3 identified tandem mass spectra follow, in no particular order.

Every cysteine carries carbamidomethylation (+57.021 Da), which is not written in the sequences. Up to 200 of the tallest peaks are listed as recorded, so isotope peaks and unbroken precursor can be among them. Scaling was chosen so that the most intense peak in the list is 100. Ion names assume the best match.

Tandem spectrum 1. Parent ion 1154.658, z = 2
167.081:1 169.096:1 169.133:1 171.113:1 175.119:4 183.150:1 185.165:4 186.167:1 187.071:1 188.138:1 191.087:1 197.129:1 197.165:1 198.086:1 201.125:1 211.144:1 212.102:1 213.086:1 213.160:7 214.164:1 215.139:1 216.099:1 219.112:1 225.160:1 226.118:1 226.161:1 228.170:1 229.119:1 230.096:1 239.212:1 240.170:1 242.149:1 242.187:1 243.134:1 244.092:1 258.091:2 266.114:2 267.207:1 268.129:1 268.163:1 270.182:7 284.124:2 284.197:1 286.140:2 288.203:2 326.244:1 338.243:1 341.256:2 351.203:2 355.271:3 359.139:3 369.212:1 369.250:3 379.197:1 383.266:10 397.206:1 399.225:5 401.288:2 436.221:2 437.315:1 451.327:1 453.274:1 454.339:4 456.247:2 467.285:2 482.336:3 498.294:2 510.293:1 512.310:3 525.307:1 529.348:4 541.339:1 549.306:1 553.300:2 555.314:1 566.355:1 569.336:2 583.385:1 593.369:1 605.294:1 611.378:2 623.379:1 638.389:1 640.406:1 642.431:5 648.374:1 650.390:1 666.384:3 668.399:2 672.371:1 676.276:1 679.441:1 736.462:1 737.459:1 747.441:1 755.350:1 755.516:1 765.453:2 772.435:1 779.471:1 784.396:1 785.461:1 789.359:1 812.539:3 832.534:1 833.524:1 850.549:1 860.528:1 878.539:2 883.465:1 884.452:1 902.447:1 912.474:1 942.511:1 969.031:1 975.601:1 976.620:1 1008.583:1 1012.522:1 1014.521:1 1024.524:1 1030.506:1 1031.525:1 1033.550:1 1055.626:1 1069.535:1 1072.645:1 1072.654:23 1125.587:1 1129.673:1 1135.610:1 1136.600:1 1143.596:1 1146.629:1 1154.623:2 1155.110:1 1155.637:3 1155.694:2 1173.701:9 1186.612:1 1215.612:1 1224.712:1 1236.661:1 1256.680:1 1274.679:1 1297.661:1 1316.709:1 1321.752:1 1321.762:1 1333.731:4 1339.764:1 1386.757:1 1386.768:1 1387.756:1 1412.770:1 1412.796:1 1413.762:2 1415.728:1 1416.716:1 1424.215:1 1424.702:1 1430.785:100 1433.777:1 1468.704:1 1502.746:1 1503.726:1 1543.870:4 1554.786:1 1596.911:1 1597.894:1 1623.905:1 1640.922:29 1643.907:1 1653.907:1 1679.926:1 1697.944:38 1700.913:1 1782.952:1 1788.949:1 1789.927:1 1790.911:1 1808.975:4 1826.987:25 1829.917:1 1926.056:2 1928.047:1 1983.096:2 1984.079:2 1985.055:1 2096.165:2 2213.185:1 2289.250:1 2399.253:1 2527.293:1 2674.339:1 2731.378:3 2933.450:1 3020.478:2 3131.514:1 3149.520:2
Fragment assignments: y1+ (175.119), y2+ (288.203), y3+ (401.288), y4+ (529.348), y5+ (642.431), y6+ (755.516), y7+ (812.539), y9+ (1072.654), y10+ (1173.701), y12+ (1430.785), y13+ (1543.870), y13++ (772.435), y14+ (1640.922), y15+ (1697.944), y16+ (1826.987), y17+ (1926.056), y19+ (2096.165), b2+ (213.160), b3+ (326.244), b4+ (383.266), b5+ (482.336), b6+ (611.378), b7+ (668.399), b8+ (765.453), b9+ (878.539), b11+ (1135.610), b12+ (1236.661), b13+ (1333.731), y9-NH3+ (1055.626), y11-NH3+ (1316.709), y12-H2O+ (1412.770), y12-NH3+ (1413.762), y14-NH3+ (1623.905), y15-H2O+ (1679.926), y16-H2O+ (1808.975), b6-H2O+ (593.369), b7-H2O+ (650.390), b8-H2O+ (747.441), b9-H2O+ (860.528), a2+ (185.165), a4+ (355.271), a5+ (454.339), a6+ (583.385), a7+ (640.406), a8+ (737.459), LG internal (171.113), PL-CO internal (183.150), EG internal (187.071), VE-CO internal (201.125), PL internal (211.144), VE internal (229.119), PC-CO internal (230.096), IQ internal (242.149), PC internal (258.091), EGP-H2O internal (266.114), GVE-H2O internal (268.129), VLG internal (270.182), EGP internal (284.124), GII internal (284.197), GVE internal (286.140), PCT internal (359.139), VLGV internal (369.250), EGPL internal (397.206), LGVE internal (399.225), PYGIIQ internal (672.371), PCTPYG internal (676.276), a2+ iso1 (186.167), b2+ iso1 (214.164)
Matches:
  LVLGVEGPLPCTPYGIIQLLR (very high, 99%)
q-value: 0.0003
Residues whose order the peaks leave open: L1-V2, P10-C11

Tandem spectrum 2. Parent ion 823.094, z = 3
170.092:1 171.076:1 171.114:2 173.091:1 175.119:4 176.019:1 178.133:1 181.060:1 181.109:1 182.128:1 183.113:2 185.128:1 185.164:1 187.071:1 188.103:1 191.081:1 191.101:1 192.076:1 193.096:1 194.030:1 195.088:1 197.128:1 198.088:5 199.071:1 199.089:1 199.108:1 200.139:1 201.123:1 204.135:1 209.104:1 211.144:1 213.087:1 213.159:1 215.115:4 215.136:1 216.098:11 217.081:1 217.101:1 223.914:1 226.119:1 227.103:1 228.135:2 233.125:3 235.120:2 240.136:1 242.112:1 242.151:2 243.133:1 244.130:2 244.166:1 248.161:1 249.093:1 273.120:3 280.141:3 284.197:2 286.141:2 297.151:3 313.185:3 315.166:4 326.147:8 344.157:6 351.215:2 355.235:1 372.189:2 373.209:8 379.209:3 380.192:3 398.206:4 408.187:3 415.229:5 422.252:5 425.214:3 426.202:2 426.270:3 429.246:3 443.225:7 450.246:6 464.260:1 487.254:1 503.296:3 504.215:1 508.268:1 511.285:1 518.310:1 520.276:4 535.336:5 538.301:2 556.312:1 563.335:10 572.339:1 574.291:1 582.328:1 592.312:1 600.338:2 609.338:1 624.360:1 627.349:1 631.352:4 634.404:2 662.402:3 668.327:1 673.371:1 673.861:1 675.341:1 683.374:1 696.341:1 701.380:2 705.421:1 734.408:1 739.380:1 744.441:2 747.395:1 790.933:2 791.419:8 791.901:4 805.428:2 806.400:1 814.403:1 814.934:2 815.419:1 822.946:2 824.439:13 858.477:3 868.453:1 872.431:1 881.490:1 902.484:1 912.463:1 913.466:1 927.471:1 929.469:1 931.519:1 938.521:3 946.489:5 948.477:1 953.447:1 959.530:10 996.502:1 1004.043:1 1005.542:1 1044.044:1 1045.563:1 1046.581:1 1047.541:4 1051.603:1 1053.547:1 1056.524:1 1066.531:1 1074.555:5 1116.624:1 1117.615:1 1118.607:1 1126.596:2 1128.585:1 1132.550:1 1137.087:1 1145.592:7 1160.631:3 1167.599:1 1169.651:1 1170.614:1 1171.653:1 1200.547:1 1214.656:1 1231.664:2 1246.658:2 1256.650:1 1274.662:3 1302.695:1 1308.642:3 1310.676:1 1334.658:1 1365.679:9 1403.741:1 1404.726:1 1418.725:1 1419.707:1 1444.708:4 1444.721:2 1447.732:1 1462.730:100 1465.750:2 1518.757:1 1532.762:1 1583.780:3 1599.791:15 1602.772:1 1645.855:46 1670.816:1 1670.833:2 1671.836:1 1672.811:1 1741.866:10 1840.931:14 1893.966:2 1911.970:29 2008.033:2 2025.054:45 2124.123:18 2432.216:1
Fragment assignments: y1+ (175.119), y5+ (503.296), y6+ (631.352), y7+ (744.441), y8+ (858.477), y9+ (959.530), y10+ (1074.555), y11+ (1145.592), y13+ (1365.679), y14+ (1462.730), y15+ (1599.791), y16+ (1670.816), y17+ (1741.866), y18+ (1840.931), y19+ (1911.970), y20+ (2025.054), y21+ (2124.123), y22++ (1126.596), b3+ (216.098), b4+ (344.157), b5+ (443.225), b6+ (556.312), b7+ (627.349), b11+ (1005.542), y14-H2O+ (1444.721), y18-NH3++ (912.463), y19-H2O+ (1893.966), y20-NH3+ (2008.033), b3-H2O+ (198.088), b4-H2O+ (326.147), b5-H2O+ (425.214), b5-NH3+ (426.202), b6-H2O+ (538.301), b7-H2O+ (609.338), a3+ (188.103), a5+ (415.229), AV internal (171.114), TA internal (173.091), AH-CO internal (181.109), LA internal (185.128), VL-CO internal (185.164), AD internal (187.071), DT-H2O internal (199.071), QV-CO internal (200.139), AH internal (209.104), VL internal (213.159), DT internal (217.081), QV internal (228.135), HP internal (235.120), LQ internal (242.151), GSQ internal (273.120), AAH internal (280.141), VLA internal (284.197), AVAA internal (313.185), SQV internal (315.166), LAVA internal (355.235), GSQV internal (372.189), VAAH internal (379.209), b3-H2O+ iso1 (199.089), b3+ iso1 (217.101)
Matches:
  AGSQVLAVAAHPGYADTNLQTAGVR (very high, 99%)
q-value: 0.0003
Residues whose order the peaks leave open: A1-S3, G13-Y14, T21-V24

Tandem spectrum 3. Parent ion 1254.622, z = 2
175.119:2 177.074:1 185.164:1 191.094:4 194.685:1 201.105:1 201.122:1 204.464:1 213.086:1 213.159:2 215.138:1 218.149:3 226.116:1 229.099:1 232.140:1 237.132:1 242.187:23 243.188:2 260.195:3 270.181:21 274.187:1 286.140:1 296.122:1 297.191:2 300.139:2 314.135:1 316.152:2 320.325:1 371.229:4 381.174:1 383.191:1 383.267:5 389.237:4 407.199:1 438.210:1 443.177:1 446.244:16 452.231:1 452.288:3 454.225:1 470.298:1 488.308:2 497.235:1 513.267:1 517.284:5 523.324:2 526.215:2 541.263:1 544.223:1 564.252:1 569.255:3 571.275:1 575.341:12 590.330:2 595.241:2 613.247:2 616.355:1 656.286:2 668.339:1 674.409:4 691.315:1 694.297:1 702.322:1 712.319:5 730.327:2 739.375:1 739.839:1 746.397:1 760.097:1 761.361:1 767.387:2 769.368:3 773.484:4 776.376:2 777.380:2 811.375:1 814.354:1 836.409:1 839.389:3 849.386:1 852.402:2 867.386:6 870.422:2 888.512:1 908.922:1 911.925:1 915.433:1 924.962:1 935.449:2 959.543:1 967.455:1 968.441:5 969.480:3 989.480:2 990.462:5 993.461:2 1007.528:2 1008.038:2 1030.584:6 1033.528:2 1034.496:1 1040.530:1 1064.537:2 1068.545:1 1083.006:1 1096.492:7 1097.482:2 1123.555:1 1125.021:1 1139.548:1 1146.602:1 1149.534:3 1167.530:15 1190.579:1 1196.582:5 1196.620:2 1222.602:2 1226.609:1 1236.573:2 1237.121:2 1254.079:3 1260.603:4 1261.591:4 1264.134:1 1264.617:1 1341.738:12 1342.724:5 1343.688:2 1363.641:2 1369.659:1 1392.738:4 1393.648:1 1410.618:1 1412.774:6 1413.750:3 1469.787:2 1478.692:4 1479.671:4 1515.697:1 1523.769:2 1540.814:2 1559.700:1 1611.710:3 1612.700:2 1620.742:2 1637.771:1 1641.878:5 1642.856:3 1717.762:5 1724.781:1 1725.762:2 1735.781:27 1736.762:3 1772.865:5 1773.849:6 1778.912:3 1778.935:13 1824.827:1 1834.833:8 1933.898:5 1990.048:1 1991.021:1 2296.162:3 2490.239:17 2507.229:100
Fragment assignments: y2+ (260.195), y3+ (389.237), y4+ (488.308), y5+ (575.341), y6+ (674.409), y7+ (773.484), y8+ (888.512), y9+ (959.543), y10+ (1030.584), y13+ (1341.738), y14+ (1412.774), y15+ (1540.814), y16+ (1641.878), y17+ (1778.935), y20++ (1033.528), y22+ (2296.162), b2+ (213.086), b3+ (314.135), b4+ (443.177), b5+ (544.223), b7+ (730.327), b8+ (867.386), b9+ (968.441), b10+ (1096.492), b11+ (1167.530), b13+ (1363.641), b14+ (1478.692), b14++ (739.839), b16+ (1620.742), b17+ (1735.781), b18+ (1834.833), b19+ (1933.898), b19++ (967.455), b22++ (1125.021), y2-H2O+ (242.187), y3-H2O+ (371.229), y4-H2O+ (470.298), y15-NH3+ (1523.769), b3-H2O+ (296.122), b5-H2O+ (526.215), b6-H2O+ (613.247), b7-H2O+ (712.319), b8-H2O+ (849.386), b11-H2O+ (1149.534), b17-H2O+ (1717.762), b18-H2O++ (908.922), a3+ (286.140), a8+ (839.389), SVE internal (316.152), APVD internal (383.191), HTQA internal (438.210), PVDAAD internal (569.255), y2-H2O+ iso1 (243.188)
Matches:
  PDTETSVHTQAPVDAADVVSVELK (very high, 99%)
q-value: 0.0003
Residues whose order the peaks leave open: P1-D2, S6-V7, P12-V13, L23-K24

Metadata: The sample was obtained from Streptomyces rimosus subsp. rimosus. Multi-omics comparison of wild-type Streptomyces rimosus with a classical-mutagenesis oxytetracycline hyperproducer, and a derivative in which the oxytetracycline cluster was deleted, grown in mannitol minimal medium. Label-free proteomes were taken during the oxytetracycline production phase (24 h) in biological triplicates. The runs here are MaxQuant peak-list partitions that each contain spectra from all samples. Protease used: trypsin. Spectrometer: Q Exactive HF. The software merged each recognised isotope cluster into one peak at charge 1.